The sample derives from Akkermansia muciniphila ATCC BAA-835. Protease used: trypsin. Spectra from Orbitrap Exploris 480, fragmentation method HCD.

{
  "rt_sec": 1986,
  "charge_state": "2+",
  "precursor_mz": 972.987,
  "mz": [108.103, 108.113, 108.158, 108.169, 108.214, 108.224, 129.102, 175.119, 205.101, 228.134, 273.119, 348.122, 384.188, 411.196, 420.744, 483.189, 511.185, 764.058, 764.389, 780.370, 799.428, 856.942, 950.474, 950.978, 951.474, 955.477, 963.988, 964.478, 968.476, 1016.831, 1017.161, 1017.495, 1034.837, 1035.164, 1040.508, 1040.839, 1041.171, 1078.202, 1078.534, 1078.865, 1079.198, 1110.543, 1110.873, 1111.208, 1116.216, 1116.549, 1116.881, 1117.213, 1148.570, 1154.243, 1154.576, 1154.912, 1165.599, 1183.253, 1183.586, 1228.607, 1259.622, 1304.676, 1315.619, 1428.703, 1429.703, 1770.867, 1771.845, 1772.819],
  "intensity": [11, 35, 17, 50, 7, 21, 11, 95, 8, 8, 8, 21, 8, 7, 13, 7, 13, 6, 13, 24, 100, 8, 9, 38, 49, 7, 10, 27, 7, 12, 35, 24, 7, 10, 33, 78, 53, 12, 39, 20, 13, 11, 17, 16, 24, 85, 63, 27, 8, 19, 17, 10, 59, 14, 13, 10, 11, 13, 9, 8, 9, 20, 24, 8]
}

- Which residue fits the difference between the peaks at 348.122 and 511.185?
  The residue mass of tyrosine (Y) is 163.063, which matches the gap of 163.063.

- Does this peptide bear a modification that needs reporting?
  Negative.

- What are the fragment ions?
  - y1 +R, 175.119
- y9, 1165.599
- y12 2+ +YIR, 799.428
- y13 2+ +D, 856.942
- b3 +TMD, 348.122
- b4 +Y, 511.185
- b6 +IR, 780.370
- b10, 1315.619
- b11 +I, 1428.703
- y2-NH3, 273.119
- y9-NH3, 1148.570
- y10-NH3, 1304.676
- a2, 205.101
- a4, 483.189
- prec-H2O 2+, 963.988
- prec-NH3 2+, 964.478
- b11 isotope, 1429.703

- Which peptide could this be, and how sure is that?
  TMDYIRPQYFIQVDR
Match probability: 0.99

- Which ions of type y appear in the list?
  y1, y9, y12 and y13.

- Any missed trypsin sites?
  No.